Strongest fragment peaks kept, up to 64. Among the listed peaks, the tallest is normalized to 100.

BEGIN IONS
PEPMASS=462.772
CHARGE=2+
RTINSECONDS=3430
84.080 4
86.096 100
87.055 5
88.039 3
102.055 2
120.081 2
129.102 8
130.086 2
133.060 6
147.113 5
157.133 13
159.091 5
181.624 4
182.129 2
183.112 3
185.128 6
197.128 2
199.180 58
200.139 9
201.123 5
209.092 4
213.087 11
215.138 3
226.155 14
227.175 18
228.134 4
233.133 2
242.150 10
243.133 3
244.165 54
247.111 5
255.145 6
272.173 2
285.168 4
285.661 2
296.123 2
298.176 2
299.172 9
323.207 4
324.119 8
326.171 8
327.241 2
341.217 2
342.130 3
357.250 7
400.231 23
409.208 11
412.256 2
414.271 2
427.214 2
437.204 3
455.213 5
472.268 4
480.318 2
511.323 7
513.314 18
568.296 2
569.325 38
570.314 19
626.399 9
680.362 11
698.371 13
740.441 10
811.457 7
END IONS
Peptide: LLEPDIPK
Certainty: 0.99
Close rivals: none
Elemental formula: C43H73N9O13 | Calculated monoisotopic mass: 923.5328 Da | Explained intensity: 63% | Bonds covered: 6 of 7 | Residues whose order the peaks leave open: P4-D5
Identified fragments: 84.080 (Imm-K-NH3), 86.096 (Imm-L/I), 88.039 (Imm-D), 102.055 (Imm-E), 129.102 (y1-H2O+), 130.086 (y1-NH3+), 147.113 (y1+), 199.180 (a2+), 213.087 (int(PD)), 215.138 (int(LE-CO)), 226.155 (y2-H2O+), 227.175 (b2+), 243.133 (int(LE)), 244.165 (y2+), 285.168 (y5++), 324.119 (int(EPD-H2O)), 326.171 (int(PDI)), 342.130 (int(EPD)), 357.250 (y3+), 455.213 (int(LEPD)), 568.296 (b5+), 569.325 (y5+), 680.362 (y6-H2O+), 698.371 (y6+), 811.457 (y7+)

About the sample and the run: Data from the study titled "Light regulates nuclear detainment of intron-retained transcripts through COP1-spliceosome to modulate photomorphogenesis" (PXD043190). Sample species: Arabidopsis thaliana. The sample: genotype: DCS2 overexpression (YFP tag); treatment: immunoprecipitation bait DCS2 (YFP tag). Protein digestion was performed with trypsin. How were the spectra acquired? On Orbitrap Fusion, using HCD.